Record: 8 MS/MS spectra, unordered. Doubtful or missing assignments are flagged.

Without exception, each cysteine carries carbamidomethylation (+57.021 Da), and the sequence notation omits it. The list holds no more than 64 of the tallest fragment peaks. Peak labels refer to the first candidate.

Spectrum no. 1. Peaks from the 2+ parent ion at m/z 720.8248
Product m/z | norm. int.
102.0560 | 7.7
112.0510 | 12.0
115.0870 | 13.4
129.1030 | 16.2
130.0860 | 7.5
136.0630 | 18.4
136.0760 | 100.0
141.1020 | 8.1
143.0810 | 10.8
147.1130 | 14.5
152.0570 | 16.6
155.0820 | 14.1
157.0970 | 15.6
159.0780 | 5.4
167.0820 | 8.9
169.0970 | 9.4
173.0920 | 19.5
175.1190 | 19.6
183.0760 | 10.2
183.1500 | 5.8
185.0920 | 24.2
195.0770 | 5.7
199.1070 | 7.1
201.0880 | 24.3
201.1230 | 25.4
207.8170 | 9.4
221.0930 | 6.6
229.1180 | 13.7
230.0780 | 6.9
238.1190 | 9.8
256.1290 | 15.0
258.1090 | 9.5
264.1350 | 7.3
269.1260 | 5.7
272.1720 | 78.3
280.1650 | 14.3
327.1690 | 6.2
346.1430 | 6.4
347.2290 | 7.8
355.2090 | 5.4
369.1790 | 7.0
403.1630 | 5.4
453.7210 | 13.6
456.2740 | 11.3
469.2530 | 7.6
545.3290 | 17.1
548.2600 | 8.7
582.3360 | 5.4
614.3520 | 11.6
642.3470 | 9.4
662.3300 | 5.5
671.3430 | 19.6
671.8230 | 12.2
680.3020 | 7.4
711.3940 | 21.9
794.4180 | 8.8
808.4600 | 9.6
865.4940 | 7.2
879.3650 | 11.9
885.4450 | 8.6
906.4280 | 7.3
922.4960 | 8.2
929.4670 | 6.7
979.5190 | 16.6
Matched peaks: 102.0560 a_1; 129.1030 y_1-H2O; 130.0860 y_1-NH3; 136.0760 imm Y; 147.1130 y_1; 173.0920 a_2; 183.0760 b_2-H2O; 201.0880 b_2; 269.1260 int(GGGP); 346.1430 b_3-H2O; 347.2290 y_3; 403.1630 b_4-H2O; 453.7210 y_8^2+; 545.3290 y_5; 614.3520 y_6-H3PO4; 808.4600 y_8-H3PO4; 906.4280 y_8; 922.4960 y_10-H3PO4; 979.5190 y_11-H3PO4
Match: EAYGGGPPS[Phospho]PTSLK 99%
Modifications: phosphorylation on S9
Formula: C60H94N15O24P
Backbone bonds with an ion: 5 of 13
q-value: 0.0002
Source protein: Transport protein USO1 (NCU03578, Q1K4S8)
Organism: Neurospora crassa
Neutral mass: 1439.635 Da

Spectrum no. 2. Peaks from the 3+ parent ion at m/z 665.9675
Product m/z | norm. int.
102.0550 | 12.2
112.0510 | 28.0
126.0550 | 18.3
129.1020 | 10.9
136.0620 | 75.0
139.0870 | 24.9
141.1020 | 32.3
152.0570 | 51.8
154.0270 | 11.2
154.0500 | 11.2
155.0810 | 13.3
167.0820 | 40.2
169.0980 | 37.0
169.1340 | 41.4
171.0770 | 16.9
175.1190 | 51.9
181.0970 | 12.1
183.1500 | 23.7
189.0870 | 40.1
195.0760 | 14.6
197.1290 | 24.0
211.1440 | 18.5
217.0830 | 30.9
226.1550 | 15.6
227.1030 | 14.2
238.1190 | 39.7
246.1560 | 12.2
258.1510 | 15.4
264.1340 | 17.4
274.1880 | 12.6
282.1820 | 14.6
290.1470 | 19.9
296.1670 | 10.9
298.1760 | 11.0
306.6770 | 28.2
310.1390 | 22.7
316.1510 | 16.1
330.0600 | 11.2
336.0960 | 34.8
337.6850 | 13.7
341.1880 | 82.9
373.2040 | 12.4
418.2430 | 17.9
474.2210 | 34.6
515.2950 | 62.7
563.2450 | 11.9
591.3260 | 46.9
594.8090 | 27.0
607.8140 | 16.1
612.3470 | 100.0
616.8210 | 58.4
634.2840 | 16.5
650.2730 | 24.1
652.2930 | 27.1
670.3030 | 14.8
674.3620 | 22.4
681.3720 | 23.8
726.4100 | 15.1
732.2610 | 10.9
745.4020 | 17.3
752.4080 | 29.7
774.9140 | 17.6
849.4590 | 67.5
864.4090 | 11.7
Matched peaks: 102.0550 imm E; 175.1190 y_1; 246.1560 y_2; 258.1510 y_5^2+; 282.1820 int(PLA); 306.6770 y_6^2+; 336.0960 int(PAS[Phospho]); 341.1880 y_7-H3PO4^2+; 418.2430 y_4; 474.2210 y_9^2+; 515.2950 y_5; 612.3470 y_6; 670.3030 b_7-H3PO4; 681.3720 y_7-H3PO4; 752.4080 y_8-H3PO4; 849.4590 y_9-H3PO4
Match: ASTPETT[Phospho]PLAPAS[Phospho]PPATAR 40% / AST[Phospho]PETTPLAPAS[Phospho]PPATAR 30% / ASTPET[Phospho]TPLAPAS[Phospho]PPATAR 15% / AS[Phospho]TPETTPLAPAS[Phospho]PPATAR 10%
Source protein: Uncharacterized protein (NCU04742, Q7S6G4)
Organism: Neurospora crassa
Neutral mass: 1994.881 Da

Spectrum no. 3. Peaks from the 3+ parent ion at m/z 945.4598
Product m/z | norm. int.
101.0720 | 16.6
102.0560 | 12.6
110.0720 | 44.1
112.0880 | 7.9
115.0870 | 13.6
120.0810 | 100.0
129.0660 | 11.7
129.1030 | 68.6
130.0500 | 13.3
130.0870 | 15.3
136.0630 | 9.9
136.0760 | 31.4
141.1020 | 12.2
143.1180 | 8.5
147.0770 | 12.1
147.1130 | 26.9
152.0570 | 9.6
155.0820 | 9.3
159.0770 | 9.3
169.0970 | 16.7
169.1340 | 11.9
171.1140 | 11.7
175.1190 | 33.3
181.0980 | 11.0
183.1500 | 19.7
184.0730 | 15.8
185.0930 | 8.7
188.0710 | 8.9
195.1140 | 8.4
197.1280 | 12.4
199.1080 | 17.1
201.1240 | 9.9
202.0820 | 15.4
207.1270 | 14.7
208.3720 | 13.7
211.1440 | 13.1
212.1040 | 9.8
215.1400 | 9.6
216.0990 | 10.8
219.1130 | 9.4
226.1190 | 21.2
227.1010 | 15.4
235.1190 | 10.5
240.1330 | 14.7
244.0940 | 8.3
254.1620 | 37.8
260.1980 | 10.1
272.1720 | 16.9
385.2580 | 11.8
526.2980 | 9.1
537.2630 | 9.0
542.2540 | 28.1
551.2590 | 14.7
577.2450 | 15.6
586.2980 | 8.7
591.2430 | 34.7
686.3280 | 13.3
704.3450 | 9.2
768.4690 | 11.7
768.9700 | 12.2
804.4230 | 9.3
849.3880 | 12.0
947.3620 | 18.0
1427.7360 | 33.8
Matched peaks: 101.0720 imm Q; 102.0560 imm E; 110.0720 imm H; 112.0880 imm R-NH3; 120.0810 imm F; 136.0760 imm Y; 175.1190 y_1; 254.1620 b_2; 385.2580 y_3; 542.2540 b_9-H3PO4^2+; 591.2430 b_9^2+; 686.3280 b_6-H3PO4; 849.3880 b_7-H3PO4; 947.3620 b_7; 1427.7360 y_12
Match: RPS[Phospho]FTDYPHIIPQETQSMQIPLR 45% / RPSFT[Phospho]DYPHIIPQETQSMQIPLR 40%
Source protein: DUF7514 domain-containing protein (NCU08391, V5IPP0)
Organism: Neurospora crassa
Neutral mass: 2833.358 Da

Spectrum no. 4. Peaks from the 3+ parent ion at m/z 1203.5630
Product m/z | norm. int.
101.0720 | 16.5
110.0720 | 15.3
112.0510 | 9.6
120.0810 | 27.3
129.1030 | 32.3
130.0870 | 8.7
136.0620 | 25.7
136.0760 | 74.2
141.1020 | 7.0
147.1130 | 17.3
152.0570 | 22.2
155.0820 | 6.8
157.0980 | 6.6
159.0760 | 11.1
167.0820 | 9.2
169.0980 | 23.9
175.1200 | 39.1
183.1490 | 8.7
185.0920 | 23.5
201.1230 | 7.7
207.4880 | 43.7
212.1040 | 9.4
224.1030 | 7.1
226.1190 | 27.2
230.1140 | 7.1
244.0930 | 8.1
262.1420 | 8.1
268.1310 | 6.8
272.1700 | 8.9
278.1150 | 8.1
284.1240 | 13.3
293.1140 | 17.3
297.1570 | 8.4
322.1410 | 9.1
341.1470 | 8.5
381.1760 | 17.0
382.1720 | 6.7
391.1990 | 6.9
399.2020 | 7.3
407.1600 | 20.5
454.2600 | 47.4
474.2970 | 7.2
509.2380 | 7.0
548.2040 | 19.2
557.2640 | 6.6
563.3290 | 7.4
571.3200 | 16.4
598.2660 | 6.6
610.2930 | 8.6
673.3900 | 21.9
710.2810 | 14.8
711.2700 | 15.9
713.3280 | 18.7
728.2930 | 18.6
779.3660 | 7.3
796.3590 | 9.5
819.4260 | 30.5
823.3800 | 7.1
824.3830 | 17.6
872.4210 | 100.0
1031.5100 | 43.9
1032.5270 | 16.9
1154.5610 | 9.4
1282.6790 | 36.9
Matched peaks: 101.0720 imm Q; 110.0720 imm H; 129.1030 y_1-H2O; 130.0870 y_1-NH3; 136.0760 imm Y; 147.1130 y_1; 159.0760 b_2; 262.1420 y_2; 322.1410 b_3; 391.1990 int(NYL); 407.1600 int(YEN); 474.2970 y_4; 548.2040 b_5-NH3; 673.3900 y_6; 710.2810 b_6-H2O; 711.2700 b_6-NH3; 728.2930 b_6; 1282.6790 y_12
Match: SAYENYLLPSSSPST[Phospho]PSHSQIPNSPVDAQLVDK 25% / SAYENYLLPSSSPSTPSHS[Phospho]QIPNSPVDAQLVDK 20% / SAYENYLLPSSSPSTPS[Phospho]HSQIPNSPVDAQLVDK 15% / SAYENYLLPSSS[Phospho]PSTPSHSQIPNSPVDAQLVDK 15%
Neutral mass: 3607.667 Da

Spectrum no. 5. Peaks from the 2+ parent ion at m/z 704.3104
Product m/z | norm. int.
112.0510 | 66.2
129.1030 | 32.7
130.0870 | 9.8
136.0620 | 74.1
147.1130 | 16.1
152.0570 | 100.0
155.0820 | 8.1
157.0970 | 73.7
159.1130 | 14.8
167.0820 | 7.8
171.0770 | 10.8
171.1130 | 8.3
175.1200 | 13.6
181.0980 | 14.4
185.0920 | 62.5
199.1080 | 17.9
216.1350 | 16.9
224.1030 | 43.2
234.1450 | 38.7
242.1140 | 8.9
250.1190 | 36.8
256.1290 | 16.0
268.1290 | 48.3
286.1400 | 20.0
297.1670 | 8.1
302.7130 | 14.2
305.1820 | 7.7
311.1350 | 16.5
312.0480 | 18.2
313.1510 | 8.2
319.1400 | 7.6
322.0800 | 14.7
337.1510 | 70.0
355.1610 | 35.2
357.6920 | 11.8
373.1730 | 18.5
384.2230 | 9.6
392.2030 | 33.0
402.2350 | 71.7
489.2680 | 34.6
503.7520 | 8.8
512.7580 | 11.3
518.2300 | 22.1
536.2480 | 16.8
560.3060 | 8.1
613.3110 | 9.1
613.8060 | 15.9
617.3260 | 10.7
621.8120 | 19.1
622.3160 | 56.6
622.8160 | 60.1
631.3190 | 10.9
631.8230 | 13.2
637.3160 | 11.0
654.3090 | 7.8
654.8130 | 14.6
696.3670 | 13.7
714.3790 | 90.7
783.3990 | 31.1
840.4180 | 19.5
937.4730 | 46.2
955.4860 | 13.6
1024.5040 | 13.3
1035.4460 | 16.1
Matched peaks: 129.1030 y_1-H2O; 130.0870 y_1-NH3; 147.1130 y_1; 155.0820 int(PG); 157.0970 a_2; 167.0820 b_2-H2O; 171.1130 int(PT-CO); 181.0980 int(PT-H2O); 185.0920 b_2; 199.1080 int(PT); 216.1350 y_2-H2O; 224.1030 int(SPG-H2O); 234.1450 y_2; 242.1140 int(SPG); 256.1290 int(ASP); 268.1290 b_3-H2O; 286.1400 b_3; 305.1820 y_3; 313.1510 int(PGAS); 322.0800 int(PGS[Phospho]); 355.1610 b_4-H2O; 357.6920 y_8^2+; 373.1730 b_4; 384.2230 y_4-H2O; 392.2030 y_9-H3PO4^2+; 402.2350 y_4; 489.2680 y_5; 512.7580 y_12-H3PO4^2+; 518.2300 y_11^2+; 560.3060 y_6; 617.3260 y_7; 696.3670 y_8-H2O; 714.3790 y_8; 783.3990 y_9-H3PO4; 840.4180 y_10-H3PO4; 937.4730 y_11-H3PO4; 1024.5040 y_12-H3PO4; 1035.4460 y_11
Match: SPTSPGS[Phospho]PGASPASK 99%
Modifications: phosphorylation on S7
Formula: C55H91N16O25P
Backbone bonds with an ion: 11 of 14
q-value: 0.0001
Source protein: Uncharacterized protein (NCU01283, V5IMD1)
Organism: Neurospora crassa
Neutral mass: 1406.606 Da

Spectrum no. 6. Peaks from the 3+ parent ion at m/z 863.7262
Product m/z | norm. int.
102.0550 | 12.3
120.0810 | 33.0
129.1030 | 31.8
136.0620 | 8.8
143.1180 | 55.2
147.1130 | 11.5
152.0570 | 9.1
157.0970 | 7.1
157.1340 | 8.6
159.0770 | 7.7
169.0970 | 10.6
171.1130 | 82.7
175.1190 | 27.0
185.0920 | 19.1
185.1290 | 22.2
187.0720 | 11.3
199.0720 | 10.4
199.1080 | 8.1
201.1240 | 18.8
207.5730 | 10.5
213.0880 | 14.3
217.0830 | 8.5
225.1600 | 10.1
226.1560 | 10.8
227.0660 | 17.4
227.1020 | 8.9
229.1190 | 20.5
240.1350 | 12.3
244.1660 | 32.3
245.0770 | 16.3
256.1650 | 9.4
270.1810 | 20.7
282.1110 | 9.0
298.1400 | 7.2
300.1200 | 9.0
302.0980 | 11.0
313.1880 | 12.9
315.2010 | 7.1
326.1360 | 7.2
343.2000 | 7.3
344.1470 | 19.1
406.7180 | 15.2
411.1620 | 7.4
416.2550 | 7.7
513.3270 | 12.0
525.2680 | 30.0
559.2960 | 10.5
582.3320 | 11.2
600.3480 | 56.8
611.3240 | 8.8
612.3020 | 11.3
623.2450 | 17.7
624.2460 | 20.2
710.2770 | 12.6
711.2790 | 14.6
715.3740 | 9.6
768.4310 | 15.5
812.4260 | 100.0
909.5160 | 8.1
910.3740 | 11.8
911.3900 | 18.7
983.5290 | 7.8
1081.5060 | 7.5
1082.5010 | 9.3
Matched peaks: 102.0550 imm E; 157.1340 a_2; 175.1190 y_1; 185.1290 b_2; 240.1350 int(PAA); 256.1650 b_3; 282.1110 int(PDS-H2O); 300.1200 int(PDS); 302.0980 int(GDE); 315.2010 a_4; 343.2000 b_4; 406.7180 y_8^2+; 582.3320 y_6-H2O; 600.3480 y_6; 715.3740 y_7; 812.4260 y_8
Match: LAASPS[Phospho]PAAVDSGDEDTLPDSPAAVR 55% / LAASPSPAAVDSGDEDT[Phospho]LPDSPAAVR 15% / LAASPSPAAVDS[Phospho]GDEDTLPDSPAAVR 15% / LAAS[Phospho]PSPAAVDSGDEDTLPDSPAAVR 5%
Source protein: M-phase inducer phosphatase (NCU02496, Q7SG68)
Organism: Neurospora crassa
Neutral mass: 2588.157 Da

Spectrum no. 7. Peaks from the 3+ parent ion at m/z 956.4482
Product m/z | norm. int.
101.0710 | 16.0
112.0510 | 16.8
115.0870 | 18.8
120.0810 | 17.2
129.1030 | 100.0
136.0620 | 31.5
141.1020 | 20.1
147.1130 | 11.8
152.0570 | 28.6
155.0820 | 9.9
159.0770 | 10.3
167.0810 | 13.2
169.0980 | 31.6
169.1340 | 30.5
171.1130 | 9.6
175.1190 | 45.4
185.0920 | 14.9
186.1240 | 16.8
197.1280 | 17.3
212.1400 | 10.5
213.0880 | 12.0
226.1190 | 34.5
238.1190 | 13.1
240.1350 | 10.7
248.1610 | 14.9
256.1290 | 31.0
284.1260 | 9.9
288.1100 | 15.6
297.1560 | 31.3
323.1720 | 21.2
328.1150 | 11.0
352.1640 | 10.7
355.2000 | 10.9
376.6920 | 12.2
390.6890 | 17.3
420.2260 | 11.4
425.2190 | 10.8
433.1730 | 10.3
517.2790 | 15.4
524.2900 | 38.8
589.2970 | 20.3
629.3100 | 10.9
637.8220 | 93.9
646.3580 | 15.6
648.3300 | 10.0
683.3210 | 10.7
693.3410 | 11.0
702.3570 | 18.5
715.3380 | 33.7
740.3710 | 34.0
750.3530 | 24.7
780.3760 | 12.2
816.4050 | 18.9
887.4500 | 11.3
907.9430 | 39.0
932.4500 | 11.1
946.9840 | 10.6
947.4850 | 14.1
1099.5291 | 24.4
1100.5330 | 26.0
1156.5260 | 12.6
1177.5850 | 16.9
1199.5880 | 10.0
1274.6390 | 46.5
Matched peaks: 101.0710 imm Q; 175.1190 y_1; 238.1190 int(PSA-H2O); 256.1290 int(PSA); 297.1560 int(QPA); 323.1720 int(PPQ); 420.2260 int(PPPQ); 425.2190 int(QPAQ); 517.2790 int(PPPPQ); 589.2970 y_9^2+; 629.3100 y_10-NH3^2+; 637.8220 y_10^2+; 683.3210 b_7-H3PO4; 693.3410 y_11-NH3^2+; 780.3760 b_8-H3PO4; 946.9840 y_16^2+; 947.4850 y_16^2+ iso1; 1177.5850 y_9; 1199.5880 b_12-H3PO4; 1274.6390 y_10
Match: LPSANMS[Phospho]PPPPQPAQPPQQQQQQHR 75% / LPS[Phospho]ANMSPPPPQPAQPPQQQQQQHR 15%
Source protein: MADS-box MEF2 type transcription factor MIG1 (NCU02558, Q7SHQ7)
Organism: Neurospora crassa
Neutral mass: 2866.323 Da

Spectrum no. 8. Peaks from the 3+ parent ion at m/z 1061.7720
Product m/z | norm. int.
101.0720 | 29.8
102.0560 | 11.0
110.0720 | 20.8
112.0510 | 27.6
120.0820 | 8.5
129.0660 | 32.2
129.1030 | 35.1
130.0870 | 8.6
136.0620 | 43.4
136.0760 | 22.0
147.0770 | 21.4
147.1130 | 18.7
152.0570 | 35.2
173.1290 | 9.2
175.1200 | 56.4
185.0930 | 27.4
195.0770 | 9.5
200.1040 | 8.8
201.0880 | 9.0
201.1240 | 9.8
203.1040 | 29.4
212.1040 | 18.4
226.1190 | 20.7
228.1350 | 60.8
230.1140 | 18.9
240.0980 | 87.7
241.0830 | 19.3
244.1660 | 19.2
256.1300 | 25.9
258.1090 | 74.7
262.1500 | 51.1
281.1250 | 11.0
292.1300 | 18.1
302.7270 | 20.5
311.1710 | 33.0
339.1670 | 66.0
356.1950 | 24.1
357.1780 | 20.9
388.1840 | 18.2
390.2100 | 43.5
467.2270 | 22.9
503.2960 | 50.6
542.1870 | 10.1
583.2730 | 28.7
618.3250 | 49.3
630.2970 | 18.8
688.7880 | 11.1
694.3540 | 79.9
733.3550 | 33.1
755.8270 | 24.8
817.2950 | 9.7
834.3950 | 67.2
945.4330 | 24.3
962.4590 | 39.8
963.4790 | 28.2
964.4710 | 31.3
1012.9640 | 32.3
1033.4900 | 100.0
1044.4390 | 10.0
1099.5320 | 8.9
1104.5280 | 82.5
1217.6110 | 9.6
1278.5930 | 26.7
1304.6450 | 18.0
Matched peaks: 101.0720 imm Q; 102.0560 a_1; 136.0760 imm Y; 173.1290 int(SL-CO); 175.1200 y_1; 200.1040 int(AQ); 201.0880 int(AE); 201.1240 int(SL); 228.1350 int(QV); 230.1140 a_2; 240.0980 b_2-H2O; 241.0830 b_2-NH3; 258.1090 b_2; 262.1500 y_2; 292.1300 int(QY); 339.1670 b_3-H2O; 356.1950 int(QVQ); 357.1780 b_3; 390.2100 y_3; 467.2270 b_4-H2O; 503.2960 y_4; 618.3250 y_5; 630.2970 b_5-H2O; 733.3550 y_6; 834.3950 y_7; 945.4330 y_8-NH3; 962.4590 y_8; 1033.4900 y_9; 1104.5280 y_10; 1217.6110 y_11; 1304.6450 y_12
Match: EQVQYEEDDAES[Phospho]TQM[Oxidation]SLAAQTDDIQSR 60% / EQVQYEEDDAEST[Phospho]QM[Oxidation]SLAAQTDDIQSR 35%
Source protein: Eukaryotic translation initiation factor 3 subunit L (NCU06279, Q7SB62)
Organism: Neurospora crassa
Neutral mass: 3182.294 Da

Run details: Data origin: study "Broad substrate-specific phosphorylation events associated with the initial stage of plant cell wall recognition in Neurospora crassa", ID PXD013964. The biological source of the sample is Neurospora crassa. Digested with trypsin. The measurements were made on Q Exactive.